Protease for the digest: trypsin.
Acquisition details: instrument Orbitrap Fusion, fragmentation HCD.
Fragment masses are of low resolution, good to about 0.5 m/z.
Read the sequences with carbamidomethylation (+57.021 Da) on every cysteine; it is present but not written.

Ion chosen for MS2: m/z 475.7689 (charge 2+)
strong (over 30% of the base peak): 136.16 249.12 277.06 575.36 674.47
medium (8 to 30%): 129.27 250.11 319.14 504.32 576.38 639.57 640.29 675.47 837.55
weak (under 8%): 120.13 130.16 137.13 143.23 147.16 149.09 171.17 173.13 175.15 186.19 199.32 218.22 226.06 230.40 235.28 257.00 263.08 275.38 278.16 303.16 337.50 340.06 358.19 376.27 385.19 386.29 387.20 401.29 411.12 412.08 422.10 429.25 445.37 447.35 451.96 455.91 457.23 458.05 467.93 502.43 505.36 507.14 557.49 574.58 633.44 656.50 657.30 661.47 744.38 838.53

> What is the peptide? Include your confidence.
LYVAGQTAK
Confidence: 99%
Competing matches: none

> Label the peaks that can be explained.
* 129.27 = y1-H2O
* 136.16 = immonium Y
* 147.16 = y1
* 218.22 = y2
* 249.12 = a2
* 277.06 = b2
* 319.14 = y3
* 358.19 = b3-H2O
* 376.27 = b3
* 504.32 = y5 or b5
* 575.36 = y6
* 576.38 = y6+i
* 656.50 = y7-H2O
* 674.47 = y7
* 675.47 = y7+i
* 837.55 = y8
* 838.53 = y8+i

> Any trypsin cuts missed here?
No missed cleavages.